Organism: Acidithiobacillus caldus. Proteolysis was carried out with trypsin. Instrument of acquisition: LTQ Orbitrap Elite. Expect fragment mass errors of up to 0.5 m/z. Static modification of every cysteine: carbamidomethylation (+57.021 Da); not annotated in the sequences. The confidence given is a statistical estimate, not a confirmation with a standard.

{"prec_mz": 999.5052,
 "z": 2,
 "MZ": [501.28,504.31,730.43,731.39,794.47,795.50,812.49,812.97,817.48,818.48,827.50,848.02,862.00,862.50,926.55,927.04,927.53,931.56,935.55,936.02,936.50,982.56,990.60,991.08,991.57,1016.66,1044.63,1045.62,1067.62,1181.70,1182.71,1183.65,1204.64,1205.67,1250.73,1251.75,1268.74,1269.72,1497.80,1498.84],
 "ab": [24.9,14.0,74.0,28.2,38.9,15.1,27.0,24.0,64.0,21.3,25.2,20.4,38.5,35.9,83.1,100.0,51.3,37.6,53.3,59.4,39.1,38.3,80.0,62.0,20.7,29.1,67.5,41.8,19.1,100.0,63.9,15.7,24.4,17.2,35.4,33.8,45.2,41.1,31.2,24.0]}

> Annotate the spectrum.
504.31	y4
730.43	y6 +PE
817.48	y7 +S
1067.62	y9 +IH
1204.64	y10 +H
1497.80	y13 +PPV
827.50	y14++ +R
501.28	b4
794.47	b7 +PPV
931.56	b8 +H
1044.63	b9 +I
1181.70	b10 +H
1268.74	b11 +S
812.49	b14++ +PEE
862.00	b15++ +V
926.55	b16++ +E
1250.73	b11-H2O
1016.66	a9
990.60	precursor-H2O++
731.39	y6 isotope
795.50	b7 isotope
818.48	y7 isotope
1045.62	b9 isotope
1182.71	b10 isotope
1205.67	y10 isotope
1251.75	b11-H2O isotope
1269.72	b11 isotope
1498.84	y13 isotope

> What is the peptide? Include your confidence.
1. SQERPPVHIHSPEEVEK: 99%

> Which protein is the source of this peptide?
Methionine aminopeptidase (map, A0A1E7YTF0), residues 5 to 21.

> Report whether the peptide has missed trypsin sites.
No missed cleavages.

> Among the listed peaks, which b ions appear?
b4, b7, b8, b9, b10, b11, b14, b15 and b16.

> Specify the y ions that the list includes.
y4, y6, y7, y9, y10, y13 and y14.